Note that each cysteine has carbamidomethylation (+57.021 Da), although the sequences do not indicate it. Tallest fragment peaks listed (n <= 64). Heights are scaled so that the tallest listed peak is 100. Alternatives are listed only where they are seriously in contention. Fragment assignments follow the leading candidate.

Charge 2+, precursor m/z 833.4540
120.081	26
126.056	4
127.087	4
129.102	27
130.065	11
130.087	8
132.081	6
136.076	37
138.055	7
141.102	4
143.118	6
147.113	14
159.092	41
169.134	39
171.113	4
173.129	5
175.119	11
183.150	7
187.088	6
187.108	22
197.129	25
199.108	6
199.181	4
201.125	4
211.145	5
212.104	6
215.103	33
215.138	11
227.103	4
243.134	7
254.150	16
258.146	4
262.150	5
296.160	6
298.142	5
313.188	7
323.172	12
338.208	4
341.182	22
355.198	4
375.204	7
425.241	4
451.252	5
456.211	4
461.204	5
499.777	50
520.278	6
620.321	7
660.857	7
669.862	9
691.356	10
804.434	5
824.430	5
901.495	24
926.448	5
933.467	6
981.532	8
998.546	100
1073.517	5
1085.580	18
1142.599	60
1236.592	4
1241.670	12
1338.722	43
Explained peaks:
* 175.119 = y_1 +R
* 620.321 = y_5
* 691.356 = y_6 +A
* 804.434 = y_7 +L
* 901.495 = y_8 +P
* 451.252 = y_8(2+)
* 998.546 = y_9 +P
* 499.777 = y_9(2+)
* 1085.580 = y_10 +S
* 1142.599 = y_11 +G
* 1241.670 = y_12 +V
* 1338.722 = y_13 +P
* 669.862 = y_13(2+)
* 215.103 = b_2 +DV
* 425.241 = b_4 +LP
* 660.857 = y_13-H2O(2+)
* 187.108 = a_2
* 169.134 = int(PV-CO)
* 173.129 = int(SL-CO)
* 183.150 = int(LP-CO)
* 197.129 = int(PV)
* 201.125 = int(SL)
* 211.145 = int(LP)
* 254.150 = int(PVG)
* 341.182 = int(PVGS)
Proposed peptide: DVLPVGSPPLASLMNR, probability 99%
Formula: C73H124N20O22S; Monoisotopic mass: 1664.8920 Da; Mass error: +0.9 ppm; Backbone bonds with an ion: 11 of 15; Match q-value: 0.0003; Organism: Trichuris suis; Observed mass: 1664.893 Da; Order not fixed by the main ion series: D1-V2, S12-N15

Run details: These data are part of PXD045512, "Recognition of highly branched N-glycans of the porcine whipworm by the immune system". Sample origin: Trichuris suis. The proteins underwent trypsin digestion. Instrument: Q Exactive.